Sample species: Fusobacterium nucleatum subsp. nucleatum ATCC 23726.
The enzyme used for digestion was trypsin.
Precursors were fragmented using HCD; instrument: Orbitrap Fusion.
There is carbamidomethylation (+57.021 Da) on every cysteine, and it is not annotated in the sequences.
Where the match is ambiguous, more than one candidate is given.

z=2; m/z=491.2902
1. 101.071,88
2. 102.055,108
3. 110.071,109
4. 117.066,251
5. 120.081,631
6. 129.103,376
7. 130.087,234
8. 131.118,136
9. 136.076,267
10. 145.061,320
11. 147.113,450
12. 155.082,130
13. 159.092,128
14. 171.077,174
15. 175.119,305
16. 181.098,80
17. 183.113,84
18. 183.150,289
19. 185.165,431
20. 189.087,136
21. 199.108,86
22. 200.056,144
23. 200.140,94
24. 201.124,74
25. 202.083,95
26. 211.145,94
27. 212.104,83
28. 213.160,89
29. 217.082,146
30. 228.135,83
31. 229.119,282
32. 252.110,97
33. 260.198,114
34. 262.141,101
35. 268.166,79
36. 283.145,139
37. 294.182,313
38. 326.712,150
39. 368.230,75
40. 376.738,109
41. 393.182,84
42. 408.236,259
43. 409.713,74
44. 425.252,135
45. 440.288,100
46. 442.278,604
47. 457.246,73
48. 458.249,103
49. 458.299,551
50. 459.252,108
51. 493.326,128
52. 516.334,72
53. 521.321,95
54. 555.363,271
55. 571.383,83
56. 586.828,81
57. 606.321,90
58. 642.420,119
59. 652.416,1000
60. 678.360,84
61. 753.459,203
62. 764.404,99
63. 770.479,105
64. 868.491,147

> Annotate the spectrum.
mz,ion
175.119,y1
442.278,y4
555.363,y5
652.416,y6
326.712,y6^2+
753.459,y7
868.491,y8
229.119,b2
368.230,y3-NH3
425.252,y4-NH3
201.124,a2
268.166,internal PIG

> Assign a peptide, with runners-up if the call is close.
LN(+0.98)TPIGPLR
Certainty: 99%
Other contenders: none

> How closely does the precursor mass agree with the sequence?
Calculated m/z: 491.2900; error: +0.4 ppm.

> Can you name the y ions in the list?
y1, y4, y5, y6, y7 and y8.

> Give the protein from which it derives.
Outer membrane protein, OMP85 family (HMPREF0397_1768, D5REY3), residues 668 to 676.